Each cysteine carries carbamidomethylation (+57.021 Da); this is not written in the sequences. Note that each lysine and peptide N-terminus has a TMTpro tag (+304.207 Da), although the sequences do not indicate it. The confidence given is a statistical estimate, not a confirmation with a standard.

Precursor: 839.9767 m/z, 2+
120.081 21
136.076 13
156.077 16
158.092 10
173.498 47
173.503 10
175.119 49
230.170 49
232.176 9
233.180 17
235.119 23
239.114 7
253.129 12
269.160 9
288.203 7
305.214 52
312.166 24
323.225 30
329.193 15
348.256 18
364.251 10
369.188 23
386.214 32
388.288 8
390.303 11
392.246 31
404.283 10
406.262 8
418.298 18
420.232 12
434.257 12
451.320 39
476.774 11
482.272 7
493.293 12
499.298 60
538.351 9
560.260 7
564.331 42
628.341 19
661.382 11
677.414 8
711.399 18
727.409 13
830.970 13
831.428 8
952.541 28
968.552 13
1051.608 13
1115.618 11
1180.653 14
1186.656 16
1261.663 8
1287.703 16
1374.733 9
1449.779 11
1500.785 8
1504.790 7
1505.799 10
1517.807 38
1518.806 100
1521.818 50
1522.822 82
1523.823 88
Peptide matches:
1) STAFQLVELGPGR (prob. 99%)
Molecular formula: C69[13C]7H124N18[15N]2O22; Intensity explained: 40%; Measured neutral mass: 1677.939 Da
Labelled peaks:
120.081 → imm(F)
158.092 → y1-NH3
175.119 → y1
305.214 → intact tag
312.166 → y3-NH3
329.193 → y3
364.251 → a1
369.188 → y4-NH3
386.214 → y4
392.246 → b1
482.272 → y5-NH3
493.293 → b2
499.298 → y5
564.331 → b3
628.341 → y6
711.399 → b4
727.409 → y7
830.970 → p-H2O++
952.541 → b6
968.552 → y9
1051.608 → b7
1115.618 → y10
1180.653 → b8
1186.656 → y11
1287.703 → y12

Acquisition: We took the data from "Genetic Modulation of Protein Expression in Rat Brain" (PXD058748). The sample originates from Rattus norvegicus. Recorded for this sample: material: whole brain. Proteins were cut into peptides with trypsin. The mass spectrometer used was Orbitrap Fusion, with HCD as the fragmentation method.